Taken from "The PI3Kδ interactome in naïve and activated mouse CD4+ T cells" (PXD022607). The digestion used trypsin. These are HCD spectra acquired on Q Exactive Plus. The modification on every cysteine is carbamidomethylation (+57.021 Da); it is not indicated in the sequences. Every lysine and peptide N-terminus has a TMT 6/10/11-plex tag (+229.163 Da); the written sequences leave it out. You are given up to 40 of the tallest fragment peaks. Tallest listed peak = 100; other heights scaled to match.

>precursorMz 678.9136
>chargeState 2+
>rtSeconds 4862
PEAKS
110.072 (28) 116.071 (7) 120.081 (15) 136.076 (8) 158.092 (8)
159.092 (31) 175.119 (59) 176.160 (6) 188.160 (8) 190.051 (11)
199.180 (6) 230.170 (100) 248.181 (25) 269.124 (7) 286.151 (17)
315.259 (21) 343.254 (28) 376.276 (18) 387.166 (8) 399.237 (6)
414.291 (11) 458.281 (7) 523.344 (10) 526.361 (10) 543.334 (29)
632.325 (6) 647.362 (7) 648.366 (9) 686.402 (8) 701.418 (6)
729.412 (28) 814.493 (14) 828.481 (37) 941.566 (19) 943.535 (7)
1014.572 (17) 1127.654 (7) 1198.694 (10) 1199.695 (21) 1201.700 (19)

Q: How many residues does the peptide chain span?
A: The peptide has 9 residues.

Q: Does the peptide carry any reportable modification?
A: Modifications to report: none.

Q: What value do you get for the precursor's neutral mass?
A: Computed: 1355.813 Da. Method: (m/z − 1.00728) × 2.

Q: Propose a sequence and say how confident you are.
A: LAEWVLIQR - very strong, 99%

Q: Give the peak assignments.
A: 158.092 is y1-NH3 | 159.092 is imm W | 175.119 is y1 | 230.170 is intact tag | 286.151 is y2-NH3 | 315.259 is a1 | 343.254 is b1 | 387.166 is internal-AEW | 399.237 is y3-NH3 | 414.291 is b2 | 543.334 is b3 | 701.418 is a4 | 729.412 is b4 | 814.493 is y6 | 828.481 is b5 | 941.566 is b6 | 943.535 is y7 | 1014.572 is y8